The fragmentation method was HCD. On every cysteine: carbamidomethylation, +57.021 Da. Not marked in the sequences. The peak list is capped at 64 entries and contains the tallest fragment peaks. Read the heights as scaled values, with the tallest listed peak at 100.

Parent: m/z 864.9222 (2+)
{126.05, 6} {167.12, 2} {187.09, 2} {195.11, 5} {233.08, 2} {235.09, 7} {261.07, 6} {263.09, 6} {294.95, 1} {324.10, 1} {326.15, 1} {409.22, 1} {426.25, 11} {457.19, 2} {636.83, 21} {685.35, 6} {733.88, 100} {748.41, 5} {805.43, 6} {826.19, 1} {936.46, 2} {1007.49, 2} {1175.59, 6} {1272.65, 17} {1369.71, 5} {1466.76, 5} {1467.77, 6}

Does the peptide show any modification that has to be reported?
No, nothing to report.

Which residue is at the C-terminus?
R (arginine).

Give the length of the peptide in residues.
18 residues long.

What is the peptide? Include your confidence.
MMPPPPAAMGPPGAPPGR [near certain, 99%]

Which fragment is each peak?
| m/z | ion |
|---|---|
| 167.12 | int(PP-CO) |
| 195.11 | int(PP) |
| 235.09 | a2 |
| 263.09 | b2 |
| 326.15 | int(MPP) |
| 409.22 | y4-NH3 |
| 426.25 | y4 |
| 457.19 | b4 |
| 636.83 | y14 2+ |
| 685.35 | y15 2+ |
| 733.88 | y16 2+ |
| 748.41 | y8 |
| 805.43 | y9 |
| 1007.49 | y11 |
| 1175.59 | y13 |
| 1272.65 | y14 |
| 1369.71 | y15 |
| 1466.76 | y16 |
| 1467.77 | y16 iso1 |

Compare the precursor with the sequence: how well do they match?
Expected m/z 864.9228; deviation -0.7 ppm.

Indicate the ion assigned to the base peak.
m/z 733.88 is assigned as y16 2+, that is, the last 16 residues (PPPPAAMGPPGAPPGR), charge 2+.

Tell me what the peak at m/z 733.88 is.
m/z 733.88 corresponds to y16 2+, i.e. the last 16 residues (PPPPAAMGPPGAPPGR), charge 2+.

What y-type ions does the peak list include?
y4, y8, y9, y11, y13, y14, y15 and y16.